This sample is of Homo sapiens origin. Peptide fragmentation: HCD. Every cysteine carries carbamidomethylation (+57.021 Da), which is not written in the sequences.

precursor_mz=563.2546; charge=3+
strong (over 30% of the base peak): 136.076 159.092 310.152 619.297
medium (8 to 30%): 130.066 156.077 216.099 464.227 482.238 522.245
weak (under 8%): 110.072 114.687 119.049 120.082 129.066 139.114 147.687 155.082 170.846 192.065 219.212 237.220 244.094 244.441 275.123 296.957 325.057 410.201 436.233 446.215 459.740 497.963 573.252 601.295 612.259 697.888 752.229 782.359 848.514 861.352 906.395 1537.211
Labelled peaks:
- immonium H, 110.072
- immonium F, 120.082
- internal GA, 129.066
- immonium Y, 136.076
- internal PG, 155.082
- y1, 156.077
- immonium W, 159.092
- b2, 216.099
- internal NE, 244.094
- y6++, 310.152
- internal PGATH, 464.227
- y5, 522.245
- b5, 573.252
- y6, 619.297
- y7, 782.359
- b7, 906.395
Best candidate: TNELDFWYPGATHH
Probability correct: 0.90
Mods: none
Formula: C78H102N20O23
Theoretical neutral mass: 1686.7427 Da
Explained intensity: 74%
Cleavages seen: 6 of 13
Protein: Mast cell carboxypeptidase A (CPA3, P15088)
Organism: Homo sapiens
Order not fixed by the main ion series: T1-N2, E3-D5, F6-W7, G10-H13